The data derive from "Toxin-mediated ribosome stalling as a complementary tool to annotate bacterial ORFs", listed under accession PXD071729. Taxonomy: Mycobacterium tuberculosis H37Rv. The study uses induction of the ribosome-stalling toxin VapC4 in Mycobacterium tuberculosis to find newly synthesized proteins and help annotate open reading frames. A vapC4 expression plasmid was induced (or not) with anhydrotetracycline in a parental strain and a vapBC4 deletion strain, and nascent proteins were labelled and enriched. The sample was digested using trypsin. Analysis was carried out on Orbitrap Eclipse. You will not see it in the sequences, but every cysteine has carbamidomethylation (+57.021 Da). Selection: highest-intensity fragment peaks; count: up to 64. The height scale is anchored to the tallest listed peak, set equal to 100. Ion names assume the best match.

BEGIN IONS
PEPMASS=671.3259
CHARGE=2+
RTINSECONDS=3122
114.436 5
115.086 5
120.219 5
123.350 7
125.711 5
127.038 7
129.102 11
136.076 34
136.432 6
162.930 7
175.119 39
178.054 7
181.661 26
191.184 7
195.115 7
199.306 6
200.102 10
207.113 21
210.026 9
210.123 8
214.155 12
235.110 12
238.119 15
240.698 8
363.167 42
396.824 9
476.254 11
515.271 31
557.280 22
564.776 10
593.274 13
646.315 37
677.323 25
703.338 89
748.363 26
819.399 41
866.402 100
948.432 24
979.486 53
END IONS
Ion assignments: [(175.119, "y1"), (646.315, "y6"), (703.338, "y7"), (866.402, "y8"), (979.486, "y9"), (235.110, "b2"), (363.167, "b3"), (476.254, "b4"), (207.113, "a2"), (200.102, "internal AQ"), (136.076, "imm. Y")]
First choice: YAQLYGPTTGDR
Confidence: high
Mods: none | Formula: C59H88N16O20 | Mass error: +0.9 ppm | Backbone bonds with an ion: 6 of 11 | Taxon: Mycobacterium tuberculosis | Residues whose order the peaks leave open: Y1-A2, P7-D11